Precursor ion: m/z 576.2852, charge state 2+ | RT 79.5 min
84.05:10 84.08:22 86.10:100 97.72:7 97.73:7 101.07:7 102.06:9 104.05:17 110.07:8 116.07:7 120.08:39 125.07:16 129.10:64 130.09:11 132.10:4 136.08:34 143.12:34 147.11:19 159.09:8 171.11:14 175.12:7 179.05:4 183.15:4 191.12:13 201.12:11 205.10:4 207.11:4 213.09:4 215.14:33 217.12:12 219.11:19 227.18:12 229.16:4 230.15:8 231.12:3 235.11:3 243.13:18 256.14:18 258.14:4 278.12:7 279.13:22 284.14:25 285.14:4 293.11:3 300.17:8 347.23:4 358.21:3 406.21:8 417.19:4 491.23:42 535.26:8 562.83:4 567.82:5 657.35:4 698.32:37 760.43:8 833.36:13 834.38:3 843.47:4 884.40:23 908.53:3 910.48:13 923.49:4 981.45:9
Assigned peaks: imm. E-H2O at 84.05; imm. K-NH3 at 84.08; imm. Q at 101.07; imm. E at 102.06; imm. M at 104.05; y1-H2O at 129.10; y1-NH3 at 130.09; imm. Y at 136.08; a2 at 143.12; y1 at 147.11; imm. W at 159.09; b2 at 171.11; y2-NH3 at 258.14; y3 at 406.21; y7^2+ at 491.23; y4 at 535.26; y5 at 698.32; y6 at 884.40; y7 at 981.45
Possible identities:
- AVPWYEMQK, probability 99%
Mods: none | Chemical formula: C54H78N12O14S | Monoisotopic mass: 1150.5481 Da | Error: +6.7 ppm | Matched intensity: 43% | Backbone bonds with an ion: 6 of 8 | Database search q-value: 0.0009 | Species: Nematostella vectensis | Observed mass: 1150.556 Da | Order not shown by the fragments: A1-V2, M7-Q8

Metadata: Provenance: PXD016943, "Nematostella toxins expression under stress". The sample originates from Nematostella vectensis. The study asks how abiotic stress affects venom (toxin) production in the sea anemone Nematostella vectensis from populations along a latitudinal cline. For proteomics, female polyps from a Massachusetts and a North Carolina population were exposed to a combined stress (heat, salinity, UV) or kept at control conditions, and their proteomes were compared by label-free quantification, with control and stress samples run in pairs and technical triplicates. Sample details: material: whole polyps (3 females pooled); strain: North Carolina population; treatment: control (20 °C, normal conditions). Proteolysis: trypsin. Fragmentation was carried out by HCD, with Q Exactive as the instrument.